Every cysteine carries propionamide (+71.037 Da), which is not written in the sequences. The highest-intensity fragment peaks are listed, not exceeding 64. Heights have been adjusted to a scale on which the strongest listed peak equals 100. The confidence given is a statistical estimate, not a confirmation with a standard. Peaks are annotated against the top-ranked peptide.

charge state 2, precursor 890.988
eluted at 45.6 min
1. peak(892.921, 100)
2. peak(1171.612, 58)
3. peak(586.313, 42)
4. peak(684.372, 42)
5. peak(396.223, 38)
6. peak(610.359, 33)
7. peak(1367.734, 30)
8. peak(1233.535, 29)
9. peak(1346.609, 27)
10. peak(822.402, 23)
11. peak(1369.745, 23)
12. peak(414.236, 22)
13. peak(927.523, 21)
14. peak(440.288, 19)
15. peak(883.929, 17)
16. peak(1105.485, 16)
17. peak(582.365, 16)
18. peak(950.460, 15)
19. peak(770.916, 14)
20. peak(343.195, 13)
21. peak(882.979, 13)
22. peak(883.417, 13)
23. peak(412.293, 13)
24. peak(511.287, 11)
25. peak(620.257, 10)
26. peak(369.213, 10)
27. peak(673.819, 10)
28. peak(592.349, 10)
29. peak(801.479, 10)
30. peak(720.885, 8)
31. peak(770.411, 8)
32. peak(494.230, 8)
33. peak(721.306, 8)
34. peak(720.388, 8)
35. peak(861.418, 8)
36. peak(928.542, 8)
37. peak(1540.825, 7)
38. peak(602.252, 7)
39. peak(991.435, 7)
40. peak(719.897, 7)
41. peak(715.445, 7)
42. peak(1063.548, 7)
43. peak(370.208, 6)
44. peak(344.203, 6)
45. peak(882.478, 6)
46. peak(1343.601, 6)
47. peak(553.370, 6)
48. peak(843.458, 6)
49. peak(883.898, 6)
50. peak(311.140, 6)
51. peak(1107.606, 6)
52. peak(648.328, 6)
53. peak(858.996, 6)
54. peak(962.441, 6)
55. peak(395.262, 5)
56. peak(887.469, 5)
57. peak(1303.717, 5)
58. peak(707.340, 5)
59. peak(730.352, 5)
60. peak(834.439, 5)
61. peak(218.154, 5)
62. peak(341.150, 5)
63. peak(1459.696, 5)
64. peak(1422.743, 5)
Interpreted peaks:
m/z 715.445: y5
m/z 927.523: y7
m/z 1171.612: y9
m/z 586.313: y9(2+)
m/z 1367.734: y11
m/z 684.372: y11(2+)
m/z 719.897: y12(2+)
m/z 770.411: y13(2+)
m/z 834.439: y14(2+)
m/z 343.195: b3
m/z 414.236: b4
m/z 511.287: b5
m/z 610.359: b6
m/z 396.223: b4-H2O
m/z 592.349: b6-H2O
m/z 882.478: precursor-NH3(2+)
m/z 369.213: internal-TAPV
m/z 770.916: y13(2+) isotope
m/z 882.979: precursor-NH3(2+) isotope
Interpretation: LQTAPVPM(+15.99)PDLKNVK(+114.04) [50%]; alternatively LQTAPVPM(+15.99)PDLK(+114.04)NVK [30%]
Measured neutral mass: 1779.961 Da

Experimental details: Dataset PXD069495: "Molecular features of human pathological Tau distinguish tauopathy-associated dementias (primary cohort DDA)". This sample is of Homo sapiens origin. Sample details: material: cerebral cortex; clinical group: Alzheimer disease; extract: sarkosyl-insoluble fraction. The protease here was trypsin. The instrument used was timsTOF Pro.